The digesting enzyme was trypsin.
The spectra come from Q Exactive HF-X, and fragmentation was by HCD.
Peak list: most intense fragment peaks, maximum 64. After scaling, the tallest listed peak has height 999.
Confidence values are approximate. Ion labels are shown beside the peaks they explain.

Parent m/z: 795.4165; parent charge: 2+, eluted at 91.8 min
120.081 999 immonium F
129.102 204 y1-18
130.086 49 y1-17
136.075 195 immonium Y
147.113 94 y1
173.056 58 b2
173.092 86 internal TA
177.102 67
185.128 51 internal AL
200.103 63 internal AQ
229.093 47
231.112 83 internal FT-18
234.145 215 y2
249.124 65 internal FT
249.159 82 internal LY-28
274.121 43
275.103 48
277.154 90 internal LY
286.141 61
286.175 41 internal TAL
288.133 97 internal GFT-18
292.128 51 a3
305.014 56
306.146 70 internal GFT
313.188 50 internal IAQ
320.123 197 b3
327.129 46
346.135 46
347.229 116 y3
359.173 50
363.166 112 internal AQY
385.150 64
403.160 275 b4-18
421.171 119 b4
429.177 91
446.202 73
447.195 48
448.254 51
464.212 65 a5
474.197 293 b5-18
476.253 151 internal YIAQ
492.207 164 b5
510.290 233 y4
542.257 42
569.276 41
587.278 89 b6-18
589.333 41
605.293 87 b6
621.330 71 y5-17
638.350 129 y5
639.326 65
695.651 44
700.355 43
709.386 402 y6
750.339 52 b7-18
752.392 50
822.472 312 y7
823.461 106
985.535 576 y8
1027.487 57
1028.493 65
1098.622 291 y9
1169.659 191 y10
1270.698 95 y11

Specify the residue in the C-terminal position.
Lysine [K].

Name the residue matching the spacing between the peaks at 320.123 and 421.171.
The match is threonine (T): gap 101.048, residue mass 101.048.

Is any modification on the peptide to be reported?
No reportable modification.

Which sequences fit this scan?
DGFTALYIAQYLSK
Match probability: 0.99

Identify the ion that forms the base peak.
The ion observed at m/z 120.081 is immonium F. It represents the immonium ion of phenylalanine.

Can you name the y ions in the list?
y1, y2, y3, y4, y5, y6, y7, y8, y9, y10 and y11.

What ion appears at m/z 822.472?
m/z 822.472: y7, the last 7 residues (IAQYLSK), charge 1+.

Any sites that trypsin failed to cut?
No missed sites.